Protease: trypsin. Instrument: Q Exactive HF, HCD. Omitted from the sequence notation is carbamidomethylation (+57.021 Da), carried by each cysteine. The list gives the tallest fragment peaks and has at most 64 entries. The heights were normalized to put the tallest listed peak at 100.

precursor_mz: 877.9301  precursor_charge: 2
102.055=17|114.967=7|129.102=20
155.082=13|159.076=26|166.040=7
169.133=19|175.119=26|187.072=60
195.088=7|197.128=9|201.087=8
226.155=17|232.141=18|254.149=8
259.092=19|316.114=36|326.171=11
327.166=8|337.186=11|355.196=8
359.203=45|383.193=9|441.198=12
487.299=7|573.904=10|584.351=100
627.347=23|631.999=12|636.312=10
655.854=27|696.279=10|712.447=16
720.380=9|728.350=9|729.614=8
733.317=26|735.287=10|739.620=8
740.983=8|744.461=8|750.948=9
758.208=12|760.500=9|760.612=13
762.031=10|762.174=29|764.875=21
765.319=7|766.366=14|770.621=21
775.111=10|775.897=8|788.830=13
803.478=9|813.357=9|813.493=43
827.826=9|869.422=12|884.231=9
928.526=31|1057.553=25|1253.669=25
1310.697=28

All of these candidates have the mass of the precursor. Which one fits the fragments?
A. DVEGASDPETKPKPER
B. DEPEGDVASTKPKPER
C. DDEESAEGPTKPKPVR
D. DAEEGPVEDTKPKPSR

Pick D, DAEEGPVEDTKPKPSR. b and y ion matches: 1 for A, 1 for B, 1 for C and 14 for D.

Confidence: 99%
Identified fragments: {"y1": 175.119, "y3": 359.203, "y4": 487.299, "y5": 584.351, "y6": 712.447, "y7": 813.493, "y8": 928.526, "y9": 1057.553, "y11 2+": 627.347, "y12": 1310.697, "y12 2+": 655.854, "y13 2+": 720.380, "b2": 187.072, "b3": 316.114, "y14-H2O 2+": 775.897, "a2": 159.076, "prec-NH3 2+": 869.422, "internal GP": 155.082, "internal PV-CO": 169.133, "internal PV": 197.128, "internal AE": 201.087, "internal KP": 226.155, "internal GPV": 254.149, "internal EE": 259.092, "internal PVE": 326.171, "internal EGPV": 383.193, "internal PVED": 441.198, "immonium E": 102.055}